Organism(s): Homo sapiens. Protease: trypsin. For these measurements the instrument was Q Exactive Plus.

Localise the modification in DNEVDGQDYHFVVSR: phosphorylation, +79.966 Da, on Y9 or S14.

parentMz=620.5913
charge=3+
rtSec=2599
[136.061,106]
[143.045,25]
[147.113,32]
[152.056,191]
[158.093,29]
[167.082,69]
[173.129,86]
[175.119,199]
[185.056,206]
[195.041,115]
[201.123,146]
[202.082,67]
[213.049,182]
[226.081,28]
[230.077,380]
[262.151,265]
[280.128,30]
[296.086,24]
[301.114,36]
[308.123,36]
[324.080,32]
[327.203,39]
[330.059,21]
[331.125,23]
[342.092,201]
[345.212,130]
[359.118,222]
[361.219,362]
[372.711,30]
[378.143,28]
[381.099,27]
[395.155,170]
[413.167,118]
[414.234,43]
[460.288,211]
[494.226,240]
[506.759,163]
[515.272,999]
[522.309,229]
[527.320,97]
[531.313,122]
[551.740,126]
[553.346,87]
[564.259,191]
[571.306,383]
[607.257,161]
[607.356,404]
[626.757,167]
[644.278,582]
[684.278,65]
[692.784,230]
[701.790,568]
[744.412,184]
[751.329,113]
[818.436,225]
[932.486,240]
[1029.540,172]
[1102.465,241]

Putting the modification on Y9 matches y(2) at 262.151, y(3) at 361.219 and y(5) at 607.356; putting it on S14 does not. Site: Y9. Peptide: DNEVDGQDY[Phospho]HFVVSR.

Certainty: 0.99
Explained peaks: 158.093 [y(1)-NH3] | 175.119 [y(1)] | 202.082 [a(2)] | 213.049 [b(2)-NH3] | 230.077 [b(2)] | 262.151 [y(2)] | 301.114 [int DGQ] | 331.125 [a(3)] | 342.092 [b(3)-NH3] | 359.118 [b(3)] | 361.219 [y(3)] | 372.711 [y(6)++] | 460.288 [y(4)] | 494.226 [y(7)++] | 551.740 [y(8)++] | 607.257 [y(9)-NH3++] | 607.356 [y(5)] | 644.278 [y(10)++] | 692.784 [y(11)-H2O++] | 701.790 [y(11)++] | 744.412 [y(6)] | 751.329 [y(12)++] | 1102.465 [y(8)]